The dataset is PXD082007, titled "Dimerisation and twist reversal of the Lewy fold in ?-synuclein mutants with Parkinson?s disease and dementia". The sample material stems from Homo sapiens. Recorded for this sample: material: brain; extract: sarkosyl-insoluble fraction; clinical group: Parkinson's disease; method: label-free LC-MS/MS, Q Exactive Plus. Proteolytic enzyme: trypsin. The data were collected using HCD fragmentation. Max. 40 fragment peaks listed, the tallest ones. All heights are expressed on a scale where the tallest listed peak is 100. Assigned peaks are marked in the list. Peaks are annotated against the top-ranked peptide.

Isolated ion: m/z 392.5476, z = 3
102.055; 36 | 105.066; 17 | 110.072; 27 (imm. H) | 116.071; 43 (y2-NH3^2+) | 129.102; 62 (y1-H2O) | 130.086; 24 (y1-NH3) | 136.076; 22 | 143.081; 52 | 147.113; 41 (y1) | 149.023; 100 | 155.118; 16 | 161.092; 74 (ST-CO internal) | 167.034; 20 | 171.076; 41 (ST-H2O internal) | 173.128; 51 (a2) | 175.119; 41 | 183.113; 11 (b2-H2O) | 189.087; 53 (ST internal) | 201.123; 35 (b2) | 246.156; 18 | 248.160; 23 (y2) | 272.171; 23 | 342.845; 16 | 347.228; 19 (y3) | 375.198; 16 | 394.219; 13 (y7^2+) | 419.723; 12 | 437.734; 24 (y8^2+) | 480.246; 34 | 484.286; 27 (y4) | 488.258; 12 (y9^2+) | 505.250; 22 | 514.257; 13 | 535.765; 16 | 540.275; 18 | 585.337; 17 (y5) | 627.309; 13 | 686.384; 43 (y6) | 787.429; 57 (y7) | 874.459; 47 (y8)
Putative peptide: LSTSTTTHVTK (99%)
Modified residues: none; Elemental formula: C49H86N14O19; Monoisotopic mass: 1174.6194 Da; Precursor error: +1.4 ppm; Intensity explained: 60%; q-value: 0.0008; From protein: Band 4.1-like protein 1 (EPB41L1, Q9H4G0); Protein positions: 803-813; Species: Homo sapiens; Peptide ends: one end was not made by the enzyme; Order not shown by the fragments: L1-S2